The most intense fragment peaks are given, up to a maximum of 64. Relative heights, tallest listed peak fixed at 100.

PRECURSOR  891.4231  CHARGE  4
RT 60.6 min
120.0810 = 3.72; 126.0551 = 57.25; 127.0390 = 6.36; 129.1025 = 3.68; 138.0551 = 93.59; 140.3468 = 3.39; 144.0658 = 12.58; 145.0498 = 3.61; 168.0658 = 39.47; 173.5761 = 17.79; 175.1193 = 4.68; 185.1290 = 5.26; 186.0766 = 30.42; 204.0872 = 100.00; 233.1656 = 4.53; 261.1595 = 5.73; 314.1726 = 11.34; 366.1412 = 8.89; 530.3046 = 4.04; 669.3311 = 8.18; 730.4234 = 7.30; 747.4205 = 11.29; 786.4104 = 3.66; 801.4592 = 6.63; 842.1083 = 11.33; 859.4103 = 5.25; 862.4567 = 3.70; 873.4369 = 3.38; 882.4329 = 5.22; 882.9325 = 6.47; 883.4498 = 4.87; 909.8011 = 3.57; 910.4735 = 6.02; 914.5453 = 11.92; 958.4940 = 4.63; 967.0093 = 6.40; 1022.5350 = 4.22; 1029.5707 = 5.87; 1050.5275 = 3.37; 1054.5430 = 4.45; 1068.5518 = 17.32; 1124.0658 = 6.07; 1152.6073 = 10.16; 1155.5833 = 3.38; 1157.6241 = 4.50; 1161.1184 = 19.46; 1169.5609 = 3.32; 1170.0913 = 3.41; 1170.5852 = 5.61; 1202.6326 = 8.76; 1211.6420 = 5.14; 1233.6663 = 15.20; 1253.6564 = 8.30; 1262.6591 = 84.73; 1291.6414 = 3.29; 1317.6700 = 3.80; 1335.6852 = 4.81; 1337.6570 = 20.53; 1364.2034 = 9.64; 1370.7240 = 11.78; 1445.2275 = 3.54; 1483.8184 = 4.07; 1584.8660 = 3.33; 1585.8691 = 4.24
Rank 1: LFQPN(HexNAc3Hex3Fuc1)HTIHGFDLASINIQR, probability 0.90
PTMs: an N-glycan of composition HexNAc3Hex3Fuc1 on N5
Molecular formula: C153H240N34O63
Mass error: +0.3 ppm
Explained intensity: 66%
Bonds covered: 12 of 19
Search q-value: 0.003
From protein: Lactoperoxidase (Lpo, Q5SW46)
Protein's organism: Mus musculus
Precursor neutral mass: 3561.663 Da
Residues whose order the peaks leave open: L1-F2, P4-H6, G10-F11, S15-I16, N17-Q19
Fragment annotation:
120.0810	immonium F
138.0551	oxonium HexNAc fragment
144.0658	oxonium HexNAc fragment
168.0658	oxonium HexNAc-2H2O
175.1193	y1
185.1290	internal LA
186.0766	oxonium HexNAc-H2O
204.0872	oxonium HexNAc
233.1656	a2
261.1595	b2
366.1412	oxonium HexHexNAc
530.3046	y4
730.4234	y6
801.4592	y7
842.1083	Y1^3+
909.8011	Y2^3+
914.5453	y8
958.4940	y17-17^2+
967.0093	y17^2+
1022.5350	y18-17^2+
1029.5707	y9
1161.1184	Y0^2+
1233.6663	y11
1262.6591	Y1^2+
1335.6852	Y1+Fuc^2+
1364.2034	Y2^2+
1370.7240	y12
1445.2275	Y3^2+
1483.8184	y13
1584.8660	y14
1585.8691	y14 13C

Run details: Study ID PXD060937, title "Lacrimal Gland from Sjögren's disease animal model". Sample: Mus musculus. Sample conditions: material: lacrimal gland; strain: NOR/LtJ (NOD-derived); health: Sjögren's disease model (dry eye); time: 38 weeks of age; extract: urea lysate, S-Trap tryptic digest. The digest was prepared with trypsin. Setup: Orbitrap Fusion ETD, HCD.